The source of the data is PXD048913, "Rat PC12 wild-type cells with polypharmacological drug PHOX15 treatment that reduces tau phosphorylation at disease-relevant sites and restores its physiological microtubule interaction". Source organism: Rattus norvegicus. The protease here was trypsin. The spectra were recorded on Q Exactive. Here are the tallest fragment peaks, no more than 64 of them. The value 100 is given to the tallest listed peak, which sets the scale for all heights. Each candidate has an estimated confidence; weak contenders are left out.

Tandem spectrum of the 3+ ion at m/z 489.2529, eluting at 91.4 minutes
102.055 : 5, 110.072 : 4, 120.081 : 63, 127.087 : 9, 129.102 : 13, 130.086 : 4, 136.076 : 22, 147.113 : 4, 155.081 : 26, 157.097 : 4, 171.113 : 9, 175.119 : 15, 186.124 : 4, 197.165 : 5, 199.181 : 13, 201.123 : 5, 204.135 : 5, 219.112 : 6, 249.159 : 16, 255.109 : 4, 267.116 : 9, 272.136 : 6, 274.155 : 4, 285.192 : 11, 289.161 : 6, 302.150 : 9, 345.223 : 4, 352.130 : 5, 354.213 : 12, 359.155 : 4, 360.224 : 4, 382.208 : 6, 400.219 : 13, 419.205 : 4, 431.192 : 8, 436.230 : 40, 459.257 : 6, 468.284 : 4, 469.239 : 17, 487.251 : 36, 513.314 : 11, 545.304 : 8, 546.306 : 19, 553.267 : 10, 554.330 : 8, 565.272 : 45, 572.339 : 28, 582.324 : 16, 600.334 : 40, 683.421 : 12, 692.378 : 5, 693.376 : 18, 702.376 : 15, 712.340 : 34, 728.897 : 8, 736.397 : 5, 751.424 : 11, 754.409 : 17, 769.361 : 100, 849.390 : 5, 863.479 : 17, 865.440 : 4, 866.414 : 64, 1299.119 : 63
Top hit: KGVDSIPGFEFNR
Confidence in the match: confident, 99%
Theoretical neutral mass: 1464.7361 Da
Cleavages seen: 11 of 12
Protein's organism: Rattus norvegicus
Order not fixed by the main ion series: K1-G2
Peak identities: 102.055 = imm(E) | 120.081 = imm(F) | 127.087 = internal PG-CO | 129.102 = internal GV-CO | 155.081 = internal PG | 157.097 = internal GV | 175.119 = y1 | 186.124 = b2 | 201.123 = internal SI | 272.136 = y2-NH3 | 285.192 = b3 | 289.161 = y2 | 302.150 = internal PGF | 359.155 = internal GVDS | 382.208 = b4-H2O | 400.219 = b4 | 419.205 = y3-NH3 | 431.192 = internal PGFE | 436.230 = y3 | 459.257 = a5 | 469.239 = b5-H2O | 487.251 = b5 | 565.272 = y4 | 572.339 = a6 | 582.324 = b6-H2O | 600.334 = b6 | 712.340 = y5 | 736.397 = b8-H2O | 754.409 = b8 | 769.361 = y6 | 849.390 = y7-NH3 | 866.414 = y7